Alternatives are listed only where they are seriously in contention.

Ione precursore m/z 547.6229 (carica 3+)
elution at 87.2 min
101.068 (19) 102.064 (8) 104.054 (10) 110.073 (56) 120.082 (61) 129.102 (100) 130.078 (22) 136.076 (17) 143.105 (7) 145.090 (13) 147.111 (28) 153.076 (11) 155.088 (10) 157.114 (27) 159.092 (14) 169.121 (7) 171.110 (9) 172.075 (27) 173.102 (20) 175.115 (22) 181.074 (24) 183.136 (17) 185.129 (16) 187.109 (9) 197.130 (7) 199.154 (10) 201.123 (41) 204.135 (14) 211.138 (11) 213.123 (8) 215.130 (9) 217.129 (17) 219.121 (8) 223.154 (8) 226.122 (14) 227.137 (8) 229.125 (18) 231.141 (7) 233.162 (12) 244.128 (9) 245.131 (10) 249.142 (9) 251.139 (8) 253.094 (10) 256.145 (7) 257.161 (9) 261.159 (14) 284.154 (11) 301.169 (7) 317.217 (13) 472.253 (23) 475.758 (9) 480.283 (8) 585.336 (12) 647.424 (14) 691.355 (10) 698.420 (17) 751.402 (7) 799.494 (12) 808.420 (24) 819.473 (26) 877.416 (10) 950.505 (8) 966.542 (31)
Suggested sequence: RSLDILHDPWFNK (99%)
Modified residues: none
Monoisotopic mass: 1639.8471 Da
Precursor error: -0.1 ppm
Bond coverage: 6 of 12
From protein: NAD-dependent malic enzyme, mitochondrial (P37221)
Residues: 48-60
Precursor neutral mass: 1639.847 Da
Annotated peaks: immonium H (110.073); immonium F (120.082); y1-H2O (129.102); y1 (147.111); immonium W (159.092); y2-NH3 (244.128); y2 (261.159); b4 (472.253); b8^2 (475.758); b5 (585.336); y5 (691.355); b6 (698.420); b8 (950.505)

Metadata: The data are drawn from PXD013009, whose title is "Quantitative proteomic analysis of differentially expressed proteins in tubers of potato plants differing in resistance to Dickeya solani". Taxon: Solanum tuberosum. The study compares tuber proteomes of potato cultivars and diploid Solanum hybrid clones that are highly resistant or susceptible to the soft-rot bacterium Dickeya solani. Tubers were wounded and inoculated with bacteria, mock-inoculated with water, or left intact, and sampled 8 hours later for label-free proteomics. The sample: material: tuber tissue. Digest: trypsin. The mass spectrometer used for acquisition was Q Exactive.